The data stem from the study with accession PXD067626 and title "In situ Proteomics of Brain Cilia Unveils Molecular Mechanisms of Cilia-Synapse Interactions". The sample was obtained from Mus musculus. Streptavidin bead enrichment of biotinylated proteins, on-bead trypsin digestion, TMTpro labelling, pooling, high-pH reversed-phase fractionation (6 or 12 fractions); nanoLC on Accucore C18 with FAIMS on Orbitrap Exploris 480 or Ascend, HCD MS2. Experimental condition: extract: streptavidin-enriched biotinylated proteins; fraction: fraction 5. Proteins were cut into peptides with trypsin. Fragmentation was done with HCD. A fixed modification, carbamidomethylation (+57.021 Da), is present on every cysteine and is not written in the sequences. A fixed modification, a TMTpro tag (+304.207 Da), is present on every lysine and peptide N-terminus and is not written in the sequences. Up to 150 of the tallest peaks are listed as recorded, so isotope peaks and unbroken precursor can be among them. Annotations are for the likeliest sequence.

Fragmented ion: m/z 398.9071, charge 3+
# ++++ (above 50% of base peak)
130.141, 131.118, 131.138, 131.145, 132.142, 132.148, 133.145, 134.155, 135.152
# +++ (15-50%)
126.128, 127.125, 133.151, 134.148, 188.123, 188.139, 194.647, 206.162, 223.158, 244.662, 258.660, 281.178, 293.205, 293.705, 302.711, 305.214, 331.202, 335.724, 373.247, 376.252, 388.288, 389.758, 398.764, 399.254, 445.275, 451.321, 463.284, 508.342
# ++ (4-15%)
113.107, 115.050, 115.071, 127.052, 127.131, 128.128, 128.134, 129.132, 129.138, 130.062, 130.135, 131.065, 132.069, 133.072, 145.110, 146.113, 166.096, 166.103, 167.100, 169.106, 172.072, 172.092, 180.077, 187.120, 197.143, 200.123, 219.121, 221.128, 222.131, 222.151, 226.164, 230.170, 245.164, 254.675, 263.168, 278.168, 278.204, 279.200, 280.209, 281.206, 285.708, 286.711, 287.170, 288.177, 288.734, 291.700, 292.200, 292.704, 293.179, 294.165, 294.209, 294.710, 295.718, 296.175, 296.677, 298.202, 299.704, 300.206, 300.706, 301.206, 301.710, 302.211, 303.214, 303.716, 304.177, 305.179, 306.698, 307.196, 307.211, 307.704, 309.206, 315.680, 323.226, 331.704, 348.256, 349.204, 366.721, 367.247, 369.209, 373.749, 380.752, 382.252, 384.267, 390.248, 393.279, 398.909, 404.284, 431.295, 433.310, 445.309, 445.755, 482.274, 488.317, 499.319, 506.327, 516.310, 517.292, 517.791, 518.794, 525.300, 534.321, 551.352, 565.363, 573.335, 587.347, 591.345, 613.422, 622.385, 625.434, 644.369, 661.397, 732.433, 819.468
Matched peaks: none made
Best candidate: unassigned